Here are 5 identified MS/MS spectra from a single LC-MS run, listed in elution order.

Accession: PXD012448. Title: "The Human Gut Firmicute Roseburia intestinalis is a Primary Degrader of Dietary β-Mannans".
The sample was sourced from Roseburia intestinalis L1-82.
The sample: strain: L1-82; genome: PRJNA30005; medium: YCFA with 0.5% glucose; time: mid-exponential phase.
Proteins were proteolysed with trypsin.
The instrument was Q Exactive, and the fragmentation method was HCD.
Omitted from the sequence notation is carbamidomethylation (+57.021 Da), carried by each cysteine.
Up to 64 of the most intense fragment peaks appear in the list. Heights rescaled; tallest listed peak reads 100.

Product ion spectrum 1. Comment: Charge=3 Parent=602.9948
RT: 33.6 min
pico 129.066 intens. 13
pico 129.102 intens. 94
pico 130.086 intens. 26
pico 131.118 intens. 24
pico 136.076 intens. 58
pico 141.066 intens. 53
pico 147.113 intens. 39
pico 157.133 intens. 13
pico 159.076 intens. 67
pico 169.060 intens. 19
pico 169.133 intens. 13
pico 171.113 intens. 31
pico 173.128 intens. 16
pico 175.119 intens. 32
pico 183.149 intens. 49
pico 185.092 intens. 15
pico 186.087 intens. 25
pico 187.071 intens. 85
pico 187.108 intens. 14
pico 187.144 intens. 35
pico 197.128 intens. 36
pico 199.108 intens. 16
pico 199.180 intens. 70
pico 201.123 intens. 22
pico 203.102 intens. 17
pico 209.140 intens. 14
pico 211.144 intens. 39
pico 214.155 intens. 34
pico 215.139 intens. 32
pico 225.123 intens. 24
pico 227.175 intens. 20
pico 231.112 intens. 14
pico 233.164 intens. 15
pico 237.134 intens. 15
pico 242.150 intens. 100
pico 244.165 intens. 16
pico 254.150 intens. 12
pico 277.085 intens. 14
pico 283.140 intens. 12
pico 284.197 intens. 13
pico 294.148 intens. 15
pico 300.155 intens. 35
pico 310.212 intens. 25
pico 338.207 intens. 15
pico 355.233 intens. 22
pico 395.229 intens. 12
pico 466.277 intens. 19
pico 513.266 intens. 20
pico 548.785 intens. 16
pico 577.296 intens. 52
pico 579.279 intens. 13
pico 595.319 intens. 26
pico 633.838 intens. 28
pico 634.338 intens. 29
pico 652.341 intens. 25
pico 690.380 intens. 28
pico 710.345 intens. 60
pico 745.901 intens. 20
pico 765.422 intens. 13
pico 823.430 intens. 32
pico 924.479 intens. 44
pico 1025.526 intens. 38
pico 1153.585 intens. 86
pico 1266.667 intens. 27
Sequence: GELQLIGATTIDEYRK (very strong, 99%)
Mods: none | Order not fixed by the main ion series: G1-E2, Y14-R15
Interpreted peaks:
pico 129.066 intens. 13 GA internal
pico 129.102 intens. 94 y1-H2O
pico 130.086 intens. 26 y1-NH3
pico 131.118 intens. 24 unknown
pico 136.076 intens. 58 Imm-Y
pico 141.066 intens. 53 unknown
pico 147.113 intens. 39 y1
pico 157.133 intens. 13 unknown
pico 159.076 intens. 67 a2
pico 169.060 intens. 19 b2-H2O
pico 169.133 intens. 13 unknown
pico 171.113 intens. 31 IG internal
pico 173.128 intens. 16 unknown
pico 175.119 intens. 32 unknown
pico 183.149 intens. 49 unknown
pico 185.092 intens. 15 TT-H2O internal
pico 186.087 intens. 25 unknown
pico 187.071 intens. 85 b2
pico 187.108 intens. 14 unknown
pico 187.144 intens. 35 TI-CO internal
pico 197.128 intens. 36 TI-H2O internal
pico 199.108 intens. 16 unknown
pico 199.180 intens. 70 LI-CO internal
pico 201.123 intens. 22 unknown
pico 203.102 intens. 17 TT internal
pico 209.140 intens. 14 unknown
pico 211.144 intens. 39 unknown
pico 214.155 intens. 34 LQ-CO internal
pico 215.139 intens. 32 TI internal
pico 225.123 intens. 24 unknown
pico 227.175 intens. 20 LI internal
pico 231.112 intens. 14 unknown
pico 233.164 intens. 15 unknown
pico 237.134 intens. 15 unknown
pico 242.150 intens. 100 LQ internal
pico 244.165 intens. 16 unknown
pico 254.150 intens. 12 unknown
pico 277.085 intens. 14 unknown
pico 283.140 intens. 12 unknown
pico 284.197 intens. 13 LIG internal
pico 294.148 intens. 15 unknown
pico 300.155 intens. 35 b3
pico 310.212 intens. 25 unknown
pico 338.207 intens. 15 unknown
pico 355.233 intens. 22 LQL internal
pico 395.229 intens. 12 unknown
pico 466.277 intens. 19 y3
pico 513.266 intens. 20 y8++
pico 548.785 intens. 16 y9++
pico 577.296 intens. 52 y10++
pico 579.279 intens. 13 unknown
pico 595.319 intens. 26 y4
pico 633.838 intens. 28 y11++
pico 634.338 intens. 29 y11++ iso1
pico 652.341 intens. 25 unknown
pico 690.380 intens. 28 y12++
pico 710.345 intens. 60 y5
pico 745.901 intens. 20 y13-NH3++
pico 765.422 intens. 13 unknown
pico 823.430 intens. 32 y6
pico 924.479 intens. 44 y7
pico 1025.526 intens. 38 y8
pico 1153.585 intens. 86 y10
pico 1266.667 intens. 27 y11

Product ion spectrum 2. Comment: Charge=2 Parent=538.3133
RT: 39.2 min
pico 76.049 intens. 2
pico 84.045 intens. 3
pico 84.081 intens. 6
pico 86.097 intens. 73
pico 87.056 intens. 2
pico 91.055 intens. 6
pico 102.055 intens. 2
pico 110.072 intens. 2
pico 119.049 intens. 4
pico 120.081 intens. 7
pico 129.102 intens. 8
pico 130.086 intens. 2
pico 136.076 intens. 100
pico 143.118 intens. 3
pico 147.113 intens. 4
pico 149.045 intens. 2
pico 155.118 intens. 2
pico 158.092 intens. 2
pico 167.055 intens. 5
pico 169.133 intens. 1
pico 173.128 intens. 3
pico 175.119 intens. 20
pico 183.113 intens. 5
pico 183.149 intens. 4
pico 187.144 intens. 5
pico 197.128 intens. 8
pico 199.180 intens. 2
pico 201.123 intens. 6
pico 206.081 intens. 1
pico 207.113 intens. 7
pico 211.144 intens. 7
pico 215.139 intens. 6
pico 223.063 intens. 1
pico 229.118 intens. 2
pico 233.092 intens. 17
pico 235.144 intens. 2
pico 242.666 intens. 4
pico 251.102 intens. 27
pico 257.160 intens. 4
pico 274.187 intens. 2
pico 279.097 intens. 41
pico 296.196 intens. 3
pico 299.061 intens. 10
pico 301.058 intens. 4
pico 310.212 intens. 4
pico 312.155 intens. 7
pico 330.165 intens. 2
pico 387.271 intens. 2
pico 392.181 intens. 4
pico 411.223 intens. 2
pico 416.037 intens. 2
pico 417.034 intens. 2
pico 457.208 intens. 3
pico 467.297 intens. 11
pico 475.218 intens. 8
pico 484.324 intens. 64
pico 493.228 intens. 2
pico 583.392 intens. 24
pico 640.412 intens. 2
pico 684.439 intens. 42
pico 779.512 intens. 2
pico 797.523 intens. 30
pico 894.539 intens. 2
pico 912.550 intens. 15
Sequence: YDLTVPLVR (very strong, 99%)
Mods: none | Order not fixed by the main ion series: none
Interpreted peaks:
pico 76.049 intens. 2 unknown
pico 84.045 intens. 3 unknown
pico 84.081 intens. 6 unknown
pico 86.097 intens. 73 Imm-L/I
pico 87.056 intens. 2 unknown
pico 91.055 intens. 6 unknown
pico 102.055 intens. 2 unknown
pico 110.072 intens. 2 unknown
pico 119.049 intens. 4 unknown
pico 120.081 intens. 7 unknown
pico 129.102 intens. 8 unknown
pico 130.086 intens. 2 unknown
pico 136.076 intens. 100 Imm-Y
pico 143.118 intens. 3 unknown
pico 147.113 intens. 4 unknown
pico 149.045 intens. 2 unknown
pico 155.118 intens. 2 unknown
pico 158.092 intens. 2 y1-NH3
pico 167.055 intens. 5 unknown
pico 169.133 intens. 1 VP-CO internal
pico 173.128 intens. 3 TV-CO internal
pico 175.119 intens. 20 y1
pico 183.113 intens. 5 TV-H2O internal
pico 183.149 intens. 4 PL-CO internal
pico 187.144 intens. 5 LT-CO internal
pico 197.128 intens. 8 VP internal
pico 199.180 intens. 2 unknown
pico 201.123 intens. 6 TV internal
pico 206.081 intens. 1 unknown
pico 207.113 intens. 7 unknown
pico 211.144 intens. 7 PL internal
pico 215.139 intens. 6 LT internal
pico 223.063 intens. 1 unknown
pico 229.118 intens. 2 DL internal
pico 233.092 intens. 17 unknown
pico 235.144 intens. 2 unknown
pico 242.666 intens. 4 y4++
pico 251.102 intens. 27 a2
pico 257.160 intens. 4 y2-NH3
pico 274.187 intens. 2 y2
pico 279.097 intens. 41 b2
pico 296.196 intens. 3 unknown
pico 299.061 intens. 10 unknown
pico 301.058 intens. 4 unknown
pico 310.212 intens. 4 VPL internal
pico 312.155 intens. 7 DLT-H2O internal
pico 330.165 intens. 2 DLT internal
pico 387.271 intens. 2 y3
pico 392.181 intens. 4 b3
pico 411.223 intens. 2 unknown
pico 416.037 intens. 2 unknown
pico 417.034 intens. 2 unknown
pico 457.208 intens. 3 unknown
pico 467.297 intens. 11 y4-NH3
pico 475.218 intens. 8 b4-H2O
pico 484.324 intens. 64 y4
pico 493.228 intens. 2 b4
pico 583.392 intens. 24 y5
pico 640.412 intens. 2 unknown
pico 684.439 intens. 42 y6
pico 779.512 intens. 2 y7-H2O
pico 797.523 intens. 30 y7
pico 894.539 intens. 2 y8-H2O
pico 912.550 intens. 15 y8

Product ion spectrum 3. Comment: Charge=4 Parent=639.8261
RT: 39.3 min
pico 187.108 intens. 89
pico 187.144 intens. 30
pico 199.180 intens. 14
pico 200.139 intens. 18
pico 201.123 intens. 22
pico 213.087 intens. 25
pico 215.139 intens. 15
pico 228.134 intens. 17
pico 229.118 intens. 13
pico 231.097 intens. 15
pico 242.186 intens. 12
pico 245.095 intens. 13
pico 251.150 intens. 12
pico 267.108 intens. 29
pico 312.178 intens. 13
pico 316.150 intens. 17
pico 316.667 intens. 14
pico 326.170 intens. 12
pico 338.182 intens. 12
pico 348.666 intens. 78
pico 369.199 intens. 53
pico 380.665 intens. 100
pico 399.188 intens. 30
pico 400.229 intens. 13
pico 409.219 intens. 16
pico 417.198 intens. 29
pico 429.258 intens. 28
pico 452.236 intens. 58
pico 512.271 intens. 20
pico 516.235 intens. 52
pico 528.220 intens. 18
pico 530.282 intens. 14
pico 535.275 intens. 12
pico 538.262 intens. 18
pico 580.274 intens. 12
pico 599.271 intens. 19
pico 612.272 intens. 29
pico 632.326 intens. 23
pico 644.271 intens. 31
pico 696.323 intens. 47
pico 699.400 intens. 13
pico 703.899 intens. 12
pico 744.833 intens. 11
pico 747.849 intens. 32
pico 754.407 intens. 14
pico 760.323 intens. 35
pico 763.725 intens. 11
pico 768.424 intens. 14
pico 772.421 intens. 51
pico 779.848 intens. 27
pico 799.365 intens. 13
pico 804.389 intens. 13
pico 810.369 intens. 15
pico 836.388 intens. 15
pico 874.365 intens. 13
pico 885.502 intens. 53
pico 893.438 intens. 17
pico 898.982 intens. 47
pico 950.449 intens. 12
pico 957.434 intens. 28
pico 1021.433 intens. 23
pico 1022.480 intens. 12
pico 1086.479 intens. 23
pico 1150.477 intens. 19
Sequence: SVETIKNIIASLHEFNPM[Oxidation]M[Oxidation]GHR (very strong, 99%)
Mods: oxidation on M18 and oxidation on M19 | Order not fixed by the main ion series: S1-V2, K6-N7, A10-L12, P17-M18, H21-R22
Interpreted peaks:
pico 187.108 intens. 89 b2
pico 187.144 intens. 30 TI-CO internal
pico 199.180 intens. 14 unknown
pico 200.139 intens. 18 NI-CO internal
pico 201.123 intens. 22 SL internal
pico 213.087 intens. 25 ET-H2O internal
pico 215.139 intens. 15 TI internal
pico 228.134 intens. 17 NI internal
pico 229.118 intens. 13 VE internal
pico 231.097 intens. 15 ET internal
pico 242.186 intens. 12 IK internal
pico 245.095 intens. 13 PM[Oxidation] internal
pico 251.150 intens. 12 LH internal
pico 267.108 intens. 29 HE internal
pico 312.178 intens. 13 y2
pico 316.150 intens. 17 b3
pico 316.667 intens. 14 unknown
pico 326.170 intens. 12 unknown
pico 338.182 intens. 12 SLH internal
pico 348.666 intens. 78 y6-CH4SO++
pico 369.199 intens. 53 y3
pico 380.665 intens. 100 y6++
pico 399.188 intens. 30 b4-H2O
pico 400.229 intens. 13 unknown
pico 409.219 intens. 16 ASLH internal
pico 417.198 intens. 29 b4
pico 429.258 intens. 28 unknown
pico 452.236 intens. 58 y4-CH4SO
pico 512.271 intens. 20 b5-H2O
pico 516.235 intens. 52 y4
pico 528.220 intens. 18 HEFN internal
pico 530.282 intens. 14 b5
pico 535.275 intens. 12 unknown
pico 538.262 intens. 18 unknown
pico 580.274 intens. 12 unknown
pico 599.271 intens. 19 y5-CH4SO
pico 612.272 intens. 29 y10-CH4SO++
pico 632.326 intens. 23 unknown
pico 644.271 intens. 31 y10++
pico 696.323 intens. 47 y6-CH4SO
pico 699.400 intens. 13 unknown
pico 703.899 intens. 12 b13++
pico 744.833 intens. 11 unknown
pico 747.849 intens. 32 y13-CH4SO++
pico 754.407 intens. 14 b7-H2O
pico 760.323 intens. 35 y6
pico 763.725 intens. 11 unknown
pico 768.424 intens. 14 b14++
pico 772.421 intens. 51 b7
pico 779.848 intens. 27 y13++
pico 799.365 intens. 13 unknown
pico 804.389 intens. 13 y14-CH4SO++
pico 810.369 intens. 15 y7-CH4SO
pico 836.388 intens. 15 y14++
pico 874.365 intens. 13 y7
pico 885.502 intens. 53 b8
pico 893.438 intens. 17 unknown
pico 898.982 intens. 47 b16++
pico 950.449 intens. 12 unknown
pico 957.434 intens. 28 y8-CH4SO
pico 1021.433 intens. 23 y8
pico 1022.480 intens. 12 unknown
pico 1086.479 intens. 23 y9-CH4SO
pico 1150.477 intens. 19 y9

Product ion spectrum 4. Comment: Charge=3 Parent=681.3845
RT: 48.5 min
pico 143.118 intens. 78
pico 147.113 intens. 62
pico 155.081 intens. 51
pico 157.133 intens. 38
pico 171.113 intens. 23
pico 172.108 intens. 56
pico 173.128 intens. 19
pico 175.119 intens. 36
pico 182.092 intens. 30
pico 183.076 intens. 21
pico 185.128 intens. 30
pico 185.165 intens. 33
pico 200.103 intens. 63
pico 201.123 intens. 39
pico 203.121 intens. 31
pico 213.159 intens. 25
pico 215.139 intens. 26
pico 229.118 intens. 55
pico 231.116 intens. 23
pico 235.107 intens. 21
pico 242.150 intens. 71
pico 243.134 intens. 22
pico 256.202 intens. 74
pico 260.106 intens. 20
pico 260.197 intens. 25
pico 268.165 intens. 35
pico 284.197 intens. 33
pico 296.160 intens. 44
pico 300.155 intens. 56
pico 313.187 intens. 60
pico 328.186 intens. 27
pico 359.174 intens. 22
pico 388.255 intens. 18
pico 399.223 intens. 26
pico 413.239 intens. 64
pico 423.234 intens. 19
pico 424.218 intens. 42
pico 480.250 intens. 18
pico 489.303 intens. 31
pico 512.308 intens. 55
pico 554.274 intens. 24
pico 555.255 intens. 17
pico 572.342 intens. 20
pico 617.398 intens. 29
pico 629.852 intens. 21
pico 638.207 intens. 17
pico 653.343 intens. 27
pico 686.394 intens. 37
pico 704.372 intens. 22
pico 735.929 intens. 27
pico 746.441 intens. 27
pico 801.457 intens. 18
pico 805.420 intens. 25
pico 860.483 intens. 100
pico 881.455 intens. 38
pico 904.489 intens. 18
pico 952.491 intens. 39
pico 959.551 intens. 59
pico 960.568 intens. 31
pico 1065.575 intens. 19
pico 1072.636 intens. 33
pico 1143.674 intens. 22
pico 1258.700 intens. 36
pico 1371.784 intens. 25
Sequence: QAIQMVLDALVNEKTGAIK (very strong, 99%)
Mods: none | Order not fixed by the main ion series: Q1-A2, G16-A17
Interpreted peaks:
pico 143.118 intens. 78 unknown
pico 147.113 intens. 62 y1
pico 155.081 intens. 51 unknown
pico 157.133 intens. 38 AI-CO internal
pico 171.113 intens. 23 unknown
pico 172.108 intens. 56 a2
pico 173.128 intens. 19 unknown
pico 175.119 intens. 36 unknown
pico 182.092 intens. 30 b2-H2O
pico 183.076 intens. 21 b2-NH3
pico 185.128 intens. 30 AI internal
pico 185.165 intens. 33 VL-CO internal
pico 200.103 intens. 63 b2
pico 201.123 intens. 39 LD-CO internal
pico 203.121 intens. 31 MV-CO internal
pico 213.159 intens. 25 VL internal
pico 215.139 intens. 26 unknown
pico 229.118 intens. 55 LD internal
pico 231.116 intens. 23 MV internal
pico 235.107 intens. 21 unknown
pico 242.150 intens. 71 IQ internal
pico 243.134 intens. 22 unknown
pico 256.202 intens. 74 unknown
pico 260.106 intens. 20 QM internal
pico 260.197 intens. 25 y2
pico 268.165 intens. 35 unknown
pico 284.197 intens. 33 ALV internal
pico 296.160 intens. 44 b3-NH3
pico 300.155 intens. 56 LDA internal
pico 313.187 intens. 60 b3
pico 328.186 intens. 27 VLD internal
pico 359.174 intens. 22 QMV internal
pico 388.255 intens. 18 y4
pico 399.223 intens. 26 VLDA internal
pico 413.239 intens. 64 LDAL internal
pico 423.234 intens. 19 b4-H2O
pico 424.218 intens. 42 b4-NH3
pico 480.250 intens. 18 unknown
pico 489.303 intens. 31 y5
pico 512.308 intens. 55 unknown
pico 554.274 intens. 24 b5-H2O
pico 555.255 intens. 17 b5-NH3
pico 572.342 intens. 20 y11++
pico 617.398 intens. 29 y6
pico 629.852 intens. 21 y12++
pico 638.207 intens. 17 unknown
pico 653.343 intens. 27 b6-H2O
pico 686.394 intens. 37 y13++
pico 704.372 intens. 22 unknown
pico 735.929 intens. 27 y14++
pico 746.441 intens. 27 y7
pico 801.457 intens. 18 y15++
pico 805.420 intens. 25 unknown
pico 860.483 intens. 100 y8
pico 881.455 intens. 38 b8-H2O
pico 904.489 intens. 18 unknown
pico 952.491 intens. 39 b9-H2O
pico 959.551 intens. 59 y9
pico 960.568 intens. 31 unknown
pico 1065.575 intens. 19 b10-H2O
pico 1072.636 intens. 33 y10
pico 1143.674 intens. 22 y11
pico 1258.700 intens. 36 y12
pico 1371.784 intens. 25 y13

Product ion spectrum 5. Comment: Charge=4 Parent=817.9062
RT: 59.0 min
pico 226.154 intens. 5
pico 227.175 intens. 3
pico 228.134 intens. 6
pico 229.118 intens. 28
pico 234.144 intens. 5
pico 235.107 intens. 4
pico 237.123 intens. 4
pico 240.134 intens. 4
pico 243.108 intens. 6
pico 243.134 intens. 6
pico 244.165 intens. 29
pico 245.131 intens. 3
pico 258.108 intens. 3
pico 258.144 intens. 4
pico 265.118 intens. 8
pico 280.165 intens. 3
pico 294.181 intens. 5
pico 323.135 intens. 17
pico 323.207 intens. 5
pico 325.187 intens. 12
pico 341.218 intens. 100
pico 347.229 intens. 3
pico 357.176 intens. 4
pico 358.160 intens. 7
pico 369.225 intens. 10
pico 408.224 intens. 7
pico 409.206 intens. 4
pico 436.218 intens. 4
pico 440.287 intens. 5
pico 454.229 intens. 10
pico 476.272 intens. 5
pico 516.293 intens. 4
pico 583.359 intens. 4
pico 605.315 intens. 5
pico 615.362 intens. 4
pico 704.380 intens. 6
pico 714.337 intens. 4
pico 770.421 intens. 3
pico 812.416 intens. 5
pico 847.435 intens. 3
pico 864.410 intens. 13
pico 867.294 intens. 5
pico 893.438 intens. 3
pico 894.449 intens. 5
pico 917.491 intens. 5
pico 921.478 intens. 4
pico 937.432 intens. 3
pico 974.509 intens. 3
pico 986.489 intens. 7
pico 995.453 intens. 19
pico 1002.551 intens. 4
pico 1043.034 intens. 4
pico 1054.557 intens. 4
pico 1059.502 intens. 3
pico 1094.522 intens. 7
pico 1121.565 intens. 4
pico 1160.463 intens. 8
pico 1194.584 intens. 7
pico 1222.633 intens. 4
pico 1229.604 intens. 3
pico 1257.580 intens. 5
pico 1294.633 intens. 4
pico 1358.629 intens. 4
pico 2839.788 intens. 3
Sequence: DIEPNLEAGNMLMFAHGFNIHFGCIVPPK (strong, 90%)
Mods: only the fixed ones | Order not fixed by the main ion series: D1-I2, P4-E7, A8-M11, M13-F14, A15-I20, G23-I25, P28-K29
Interpreted peaks:
pico 226.154 intens. 5 y2-H2O
pico 227.175 intens. 3 unknown
pico 228.134 intens. 6 NL internal
pico 229.118 intens. 28 b2
pico 234.144 intens. 5 unknown
pico 235.107 intens. 4 unknown
pico 237.123 intens. 4 unknown
pico 240.134 intens. 4 unknown
pico 243.108 intens. 6 AGN internal
pico 243.134 intens. 6 IE internal
pico 244.165 intens. 29 y2
pico 245.131 intens. 3 ML internal
pico 258.108 intens. 3 EAG internal
pico 258.144 intens. 4 unknown
pico 265.118 intens. 8 unknown
pico 280.165 intens. 3 unknown
pico 294.181 intens. 5 VPP internal
pico 323.135 intens. 17 unknown
pico 323.207 intens. 5 y3-H2O
pico 325.187 intens. 12 PNL internal
pico 341.218 intens. 100 y3
pico 347.229 intens. 3 unknown
pico 357.176 intens. 4 NLE internal
pico 358.160 intens. 7 b3
pico 369.225 intens. 10 unknown
pico 408.224 intens. 7 unknown
pico 409.206 intens. 4 unknown
pico 436.218 intens. 4 unknown
pico 440.287 intens. 5 y4
pico 454.229 intens. 10 IEPN internal
pico 476.272 intens. 5 unknown
pico 516.293 intens. 4 unknown
pico 583.359 intens. 4 unknown
pico 605.315 intens. 5 unknown
pico 615.362 intens. 4 unknown
pico 704.380 intens. 6 unknown
pico 714.337 intens. 4 unknown
pico 770.421 intens. 3 y7
pico 812.416 intens. 5 unknown
pico 847.435 intens. 3 y15++
pico 864.410 intens. 13 b8-H2O
pico 867.294 intens. 5 unknown
pico 893.438 intens. 3 unknown
pico 894.449 intens. 5 unknown
pico 917.491 intens. 5 y8
pico 921.478 intens. 4 unknown
pico 937.432 intens. 3 unknown
pico 974.509 intens. 3 unknown
pico 986.489 intens. 7 y17++
pico 995.453 intens. 19 unknown
pico 1002.551 intens. 4 unknown
pico 1043.034 intens. 4 y18++
pico 1054.557 intens. 4 y9
pico 1059.502 intens. 3 unknown
pico 1094.522 intens. 7 unknown
pico 1121.565 intens. 4 unknown
pico 1160.463 intens. 8 unknown
pico 1194.584 intens. 7 unknown
pico 1222.633 intens. 4 unknown
pico 1229.604 intens. 3 y22++
pico 1257.580 intens. 5 unknown
pico 1294.633 intens. 4 unknown
pico 1358.629 intens. 4 unknown
pico 2839.788 intens. 3 unknown